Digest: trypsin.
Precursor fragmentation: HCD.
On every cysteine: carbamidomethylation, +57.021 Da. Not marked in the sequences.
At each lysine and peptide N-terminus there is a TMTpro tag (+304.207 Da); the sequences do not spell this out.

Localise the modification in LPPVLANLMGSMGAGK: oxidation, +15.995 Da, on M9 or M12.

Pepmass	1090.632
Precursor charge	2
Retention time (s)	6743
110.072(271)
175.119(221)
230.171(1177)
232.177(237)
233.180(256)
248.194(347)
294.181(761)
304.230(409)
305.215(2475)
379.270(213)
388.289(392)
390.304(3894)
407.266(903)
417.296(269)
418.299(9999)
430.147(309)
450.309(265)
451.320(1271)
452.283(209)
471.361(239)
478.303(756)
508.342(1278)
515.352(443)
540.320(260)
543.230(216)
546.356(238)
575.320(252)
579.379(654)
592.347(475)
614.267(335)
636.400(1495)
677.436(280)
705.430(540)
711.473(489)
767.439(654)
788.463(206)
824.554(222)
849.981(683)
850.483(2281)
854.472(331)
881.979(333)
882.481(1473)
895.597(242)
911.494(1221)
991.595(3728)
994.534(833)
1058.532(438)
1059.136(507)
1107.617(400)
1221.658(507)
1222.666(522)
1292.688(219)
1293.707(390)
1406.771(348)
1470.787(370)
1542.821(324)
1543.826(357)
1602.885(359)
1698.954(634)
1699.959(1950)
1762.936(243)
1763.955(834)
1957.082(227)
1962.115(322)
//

Localization to M9 is in line with y5 at 767.439, y6 at 854.472 and y7 at 911.494; localization to M12 is not. So it is M9: LPPVLANLM(ox)GSMGAGK.

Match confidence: 99%
Fragment assignments: 294.181 (internal-PPV), 305.215 (whole tag), 390.304 (a1), 407.266 (internal-PPVL), 418.299 (b1), 451.320 (y1), 478.303 (internal-PPVLA), 508.342 (y2), 515.352 (b2), 579.379 (y3), 592.347 (internal-PPVLAN), 636.400 (y4), 711.473 (b4), 767.439 (y5), 824.554 (b5), 849.981 (y15-CH4SO 2+), 854.472 (y6), 881.979 (y15 2+), 895.597 (b6), 911.494 (y7), 994.534 (y8-CH4SO), 1058.532 (y8), 1107.617 (y9-CH4SO), 1221.658 (y10-CH4SO), 1222.666 (y10-CH4SO 13C), 1292.688 (y11-CH4SO), 1698.954 (y15-CH4SO)